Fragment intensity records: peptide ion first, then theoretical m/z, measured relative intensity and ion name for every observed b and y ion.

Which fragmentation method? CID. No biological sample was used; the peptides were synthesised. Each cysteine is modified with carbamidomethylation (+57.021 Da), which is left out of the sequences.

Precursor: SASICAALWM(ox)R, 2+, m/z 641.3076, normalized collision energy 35
246.108, int 5 <b3>
322.154, int 25 <y2>
346.681, int 1 <y5++>
359.193, int 7 <b4>
382.200, int 1 <y6++>
462.215, int 10 <y7++>
508.234, int 97 <y3>
518.757, int 27 <y8++>
519.223, int 27 <b5>
562.273, int 47 <y9++>
590.260, int 9 <b6>
621.318, int 67 <y4>
661.297, int 8 <b7>
692.355, int 49 <y5>
763.392, int 39 <y6>
774.381, int 22 <b8>
923.423, int 100 <y7>
960.461, int 10 <b9>
1036.507, int 11 <y8>
1107.496, int 8 <b10>
1123.539, int 5 <y9>

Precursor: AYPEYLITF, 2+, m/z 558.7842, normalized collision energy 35
166.086, int 11 <y1>
235.108, int 3 <b2>
267.134, int 31 <y2>
332.160, int 1 <b3>
380.218, int 65 <y3>
461.203, int 6 <b4>
493.302, int 24 <y4>
624.266, int 23 <b5>
656.365, int 4 <y5>
737.350, int 100 <b6>
785.408, int 2 <y6>
850.435, int 29 <b7>
882.461, int 6 <y7>
951.482, int 26 <b8>

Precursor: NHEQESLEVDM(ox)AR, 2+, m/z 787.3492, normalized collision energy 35
246.156, int 2 <y2>
252.109, int 36 <b2>
363.146, int 15 <b6++>
381.152, int 37 <b3>
393.191, int 32 <y3>
425.210, int 1 <y7++>
484.209, int 1 <b8++>
508.218, int 42 <y4>
509.210, int 25 <b4>
533.248, int 1 <y9++>
533.744, int 1 <b9++>
591.257, int 1 <b10++>
597.277, int 1 <y10++>
607.287, int 45 <y5>
638.253, int 41 <b5>
661.798, int 3 <y11++>
664.775, int 1 <b11++>
700.293, int 1 <b12++>
725.285, int 14 <b6>
730.328, int 72 <y12++>
736.329, int 64 <y6>
838.369, int 19 <b7>
849.413, int 35 <y7>
936.445, int 97 <y8>
967.412, int 34 <b8>
1065.488, int 67 <y9>
1066.480, int 61 <b9>
1181.507, int 32 <b10>
1193.547, int 88 <y10>
1322.589, int 100 <y11>
1328.542, int 4 <b11>
1399.579, int 6 <b12>

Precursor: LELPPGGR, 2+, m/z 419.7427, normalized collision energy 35
175.119, int 2 <y1>
193.611, int 1 <y4++>
232.140, int 1 <y2>
242.137, int 12 <y5++>
243.134, int 70 <b2>
289.162, int 1 <y3>
298.679, int 26 <y6++>
356.218, int 60 <b3>
363.201, int 2 <y7++>
386.215, int 7 <y4>
453.271, int 2 <b4>
483.267, int 100 <y5>
550.324, int 1 <b5>
596.352, int 80 <y6>
607.345, int 1 <b6>
664.366, int 1 <b7>
725.394, int 2 <y7>

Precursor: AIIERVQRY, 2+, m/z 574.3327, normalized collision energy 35
182.081, int 4 <y1>
185.128, int 14 <b2>
283.158, int 1 <y4++>
292.182, int 1 <b5++>
298.213, int 6 <b3>
338.182, int 12 <y2>
361.209, int 100 <y5++>
405.745, int 2 <b7++>
425.730, int 7 <y6++>
427.255, int 4 <b4>
466.241, int 23 <y3>
482.272, int 20 <y7++>
483.796, int 82 <b8++>
538.814, int 4 <y8++>
565.309, int 61 <y4>
583.356, int 17 <b5>
682.425, int 12 <b6>
721.410, int 2 <y5>
810.483, int 38 <b7>
850.453, int 3 <y6>
963.537, int 2 <y7>
966.584, int 1 <b8>